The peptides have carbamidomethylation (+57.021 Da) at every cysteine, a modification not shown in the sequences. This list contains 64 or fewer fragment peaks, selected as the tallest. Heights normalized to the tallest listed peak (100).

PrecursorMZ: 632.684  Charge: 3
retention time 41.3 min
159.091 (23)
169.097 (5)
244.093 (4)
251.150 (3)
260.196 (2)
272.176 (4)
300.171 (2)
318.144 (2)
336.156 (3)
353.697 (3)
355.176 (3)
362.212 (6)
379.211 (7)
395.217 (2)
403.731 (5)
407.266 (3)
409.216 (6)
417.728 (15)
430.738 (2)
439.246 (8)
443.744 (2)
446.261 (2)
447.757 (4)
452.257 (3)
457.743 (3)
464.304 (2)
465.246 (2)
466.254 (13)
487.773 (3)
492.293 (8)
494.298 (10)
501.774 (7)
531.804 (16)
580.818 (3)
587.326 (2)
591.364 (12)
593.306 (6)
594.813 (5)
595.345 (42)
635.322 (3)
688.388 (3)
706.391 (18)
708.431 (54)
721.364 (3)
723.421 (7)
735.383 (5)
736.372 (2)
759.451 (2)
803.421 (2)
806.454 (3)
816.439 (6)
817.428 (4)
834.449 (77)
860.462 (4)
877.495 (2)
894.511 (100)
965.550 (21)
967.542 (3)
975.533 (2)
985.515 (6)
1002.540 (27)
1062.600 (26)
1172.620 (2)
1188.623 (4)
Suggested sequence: LQHLVDQPAWITSFLK (very strong)
Chemical formula: C90H138N22O23
Calculated mass: 1895.0305 Da
Cleavages seen: 12 of 15
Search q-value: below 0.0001
Source protein: Periplasmic oligopeptide-binding protein (oppA, A0A0D8FXN5)
Neutral mass: 1895.030 Da
Peaks accounted for: immonium W at 159.091, int. PA at 169.097, int. DQ at 244.093, int. HL at 251.150, y2+ at 260.196, int. WI-CO at 272.176, int. WI at 300.171, int. TSF-H2O at 318.144, int. TSF at 336.156, b6++ at 353.697, int. PAW at 355.176, b3+ at 379.211, y3+ at 407.266, b7-NH3++ at 409.216, b7++ at 417.728, y7-NH3++ at 439.246, y7++ at 447.757, b8-NH3++ at 457.743, int. HLVD at 465.246, b8++ at 466.254, b4+ at 492.293, y4+ at 494.298, b9++ at 501.774, y9++ at 531.804, y10-NH3++ at 587.326, b5+ at 591.364, b10++ at 594.813, y5+ at 595.345, b6+ at 706.391, y6+ at 708.431, a7+ at 806.454, b7-H2O+ at 816.439, b7-NH3+ at 817.428, b7+ at 834.449, y7+ at 894.511, y8+ at 965.550, b9-NH3+ at 985.515, b9+ at 1002.540, y9+ at 1062.600, b10+ at 1188.623

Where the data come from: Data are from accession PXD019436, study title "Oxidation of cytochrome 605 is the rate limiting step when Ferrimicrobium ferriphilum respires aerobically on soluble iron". Derived from Ferrimicrobium acidiphilum DSM 19497. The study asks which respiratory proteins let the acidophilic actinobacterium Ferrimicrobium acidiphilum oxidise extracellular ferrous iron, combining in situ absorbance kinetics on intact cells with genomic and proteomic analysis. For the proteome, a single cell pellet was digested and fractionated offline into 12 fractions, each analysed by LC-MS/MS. Sample conditions: strain: DSM 19497; material: cells. Protein cleavage by trypsin. The instrument in this experiment was Orbitrap Fusion; ions were fragmented by HCD.